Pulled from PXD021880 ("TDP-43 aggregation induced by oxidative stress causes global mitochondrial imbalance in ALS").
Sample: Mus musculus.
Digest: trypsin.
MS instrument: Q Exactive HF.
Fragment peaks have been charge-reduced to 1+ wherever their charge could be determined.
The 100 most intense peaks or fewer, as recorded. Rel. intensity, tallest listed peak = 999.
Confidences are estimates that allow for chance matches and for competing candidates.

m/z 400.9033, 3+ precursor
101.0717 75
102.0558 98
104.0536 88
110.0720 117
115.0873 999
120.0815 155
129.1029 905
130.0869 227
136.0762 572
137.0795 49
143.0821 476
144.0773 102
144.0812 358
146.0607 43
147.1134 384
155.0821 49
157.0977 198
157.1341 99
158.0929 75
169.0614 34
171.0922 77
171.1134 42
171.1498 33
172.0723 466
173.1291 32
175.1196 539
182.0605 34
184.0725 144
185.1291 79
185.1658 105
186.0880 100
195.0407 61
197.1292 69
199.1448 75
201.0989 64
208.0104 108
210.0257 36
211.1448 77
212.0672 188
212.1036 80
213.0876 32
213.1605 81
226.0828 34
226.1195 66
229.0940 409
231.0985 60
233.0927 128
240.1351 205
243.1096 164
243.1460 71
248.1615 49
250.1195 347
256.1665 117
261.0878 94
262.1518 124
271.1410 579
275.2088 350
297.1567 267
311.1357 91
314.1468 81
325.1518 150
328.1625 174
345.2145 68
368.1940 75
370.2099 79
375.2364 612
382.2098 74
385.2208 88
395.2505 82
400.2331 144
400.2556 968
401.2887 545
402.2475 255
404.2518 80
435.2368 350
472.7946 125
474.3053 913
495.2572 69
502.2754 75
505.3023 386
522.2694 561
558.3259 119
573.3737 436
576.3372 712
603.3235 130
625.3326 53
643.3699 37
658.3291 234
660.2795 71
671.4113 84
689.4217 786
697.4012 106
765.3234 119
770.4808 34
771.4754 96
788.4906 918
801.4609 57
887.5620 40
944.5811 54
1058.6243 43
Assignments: 147.1134 y1 +K; 275.2088 y2 +K; 404.2518 y3 +E; 505.3023 y4 +T; 576.3372 y5 +A; 689.4217 y6 +L; 345.2145 y6++; 788.4906 y7 +V; 887.5620 y8 +V; 944.5811 y9 +G; 472.7946 y9++; 1058.6243 y10 +N; 143.0821 b2 +AA; 314.1468 b4 +NG; 129.1029 y1-H2O; 130.0869 y1-NH3; 558.3259 y5-H2O; 671.4113 y6-H2O; 770.4808 y7-H2O; 495.2572 b6-NH3; 115.0873 a2; 243.1096 internal ANG; 256.1665 internal GVV; 271.1410 internal NGV; 370.2099 internal NGVV; 102.0558 Imm-E
First choice: AANGVVLATEKK
Est. probability: 99%
Molecular formula: C52H93N15O17
Calculated monoisotopic mass: 1199.6874 Da
Share of listed intensity explained: 38%
Residues the ladder does not order: none